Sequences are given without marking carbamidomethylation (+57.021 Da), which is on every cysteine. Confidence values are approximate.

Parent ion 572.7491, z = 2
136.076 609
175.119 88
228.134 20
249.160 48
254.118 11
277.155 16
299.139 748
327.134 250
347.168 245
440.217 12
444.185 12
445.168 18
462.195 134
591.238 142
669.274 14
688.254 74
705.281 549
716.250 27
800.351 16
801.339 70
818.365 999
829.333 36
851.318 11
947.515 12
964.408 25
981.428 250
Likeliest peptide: YYLENDGDR
Confidence: 60%
Alternatives: YYELNDGDR, 10%
Precursor neutral mass: 1143.484 Da
Annotation under the best match:
175.119 → y1 +R
347.168 → y3 +GD
462.195 → y4 +D
705.281 → y6 +EN
818.365 → y7 +L
981.428 → y8 +Y
327.134 → b2 +YY
440.217 → b3 +L
444.185 → y4-H2O
445.168 → y4-NH3
688.254 → y6-NH3
800.351 → y7-H2O
801.339 → y7-NH3
964.408 → y8-NH3
299.139 → a2
249.160 → internal YL-CO
277.155 → internal YL
136.076 → Y immonium

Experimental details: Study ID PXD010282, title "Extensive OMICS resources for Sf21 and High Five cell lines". The study covers Spodoptera frugiperda and Trichoplusia ni. Experimental condition: strain: High Five; material: cells; extract: tryptic peptides, high pH reversed-phase prefractionated; method: MaxQuant Andromeda peak list, HCD FTMS. Digested with trypsin. These are deconvoluted peaks, so an ion of higher charge, the precursor included, can appear at its 1+ m/z.